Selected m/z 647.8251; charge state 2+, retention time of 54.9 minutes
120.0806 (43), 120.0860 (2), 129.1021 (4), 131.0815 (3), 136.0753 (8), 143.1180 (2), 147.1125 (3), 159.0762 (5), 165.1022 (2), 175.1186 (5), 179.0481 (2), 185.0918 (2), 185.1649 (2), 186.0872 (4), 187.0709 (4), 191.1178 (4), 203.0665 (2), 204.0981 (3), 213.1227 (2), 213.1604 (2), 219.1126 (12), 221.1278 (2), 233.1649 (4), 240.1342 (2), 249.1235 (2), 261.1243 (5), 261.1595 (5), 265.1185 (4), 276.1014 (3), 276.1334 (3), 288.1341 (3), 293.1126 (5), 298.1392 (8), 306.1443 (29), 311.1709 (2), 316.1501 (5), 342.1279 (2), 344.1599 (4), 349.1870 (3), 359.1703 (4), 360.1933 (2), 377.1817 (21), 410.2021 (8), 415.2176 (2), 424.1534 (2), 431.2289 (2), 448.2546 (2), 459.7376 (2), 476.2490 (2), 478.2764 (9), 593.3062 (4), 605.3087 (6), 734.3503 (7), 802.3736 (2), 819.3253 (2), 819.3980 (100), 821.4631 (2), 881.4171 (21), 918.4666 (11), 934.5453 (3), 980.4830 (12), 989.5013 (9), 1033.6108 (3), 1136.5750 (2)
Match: SAFAVPEDVFGR - 99%
Formula: C59H87N15O18
Calculated monoisotopic mass: 1293.6354 Da
Bond coverage: 7 of 11
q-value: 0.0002
Residues the ladder does not order: S1-A2, P6-E7, V9-G11
Identified fragments: y(7) = 819.3980, imm(F) = 120.0806, b(3) = 306.1443, b(4) = 377.1817, AF internal = 219.1126, y(8) = 918.4666, y(4) = 478.2764, y(9) = 989.5013, y(7)²⁺ = 410.2021, b(2) = 159.0762, y(1) = 175.1186, b(4)-H2O = 359.1703, y(5) = 593.3062, AF-CO internal = 191.1178, a(4) = 349.1870, b(3)-H2O = 288.1341, a(2) = 131.0815, b(5) = 476.2490, a(5) = 448.2546, y(7)-NH3 = 802.3736, PED internal = 342.1279, y(8)²⁺ = 459.7376, y(10) = 1136.5750

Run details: Conditions of this sample: organism: Brassica napus; material: rapeseed protein isolate; extract: alkaline extraction, acid precipitation, soluble at pH 7.2, ultrafiltration 3 kDa. Digestion: trypsin. Instrument: Orbitrap Exploris 480; fragmentation: HCD.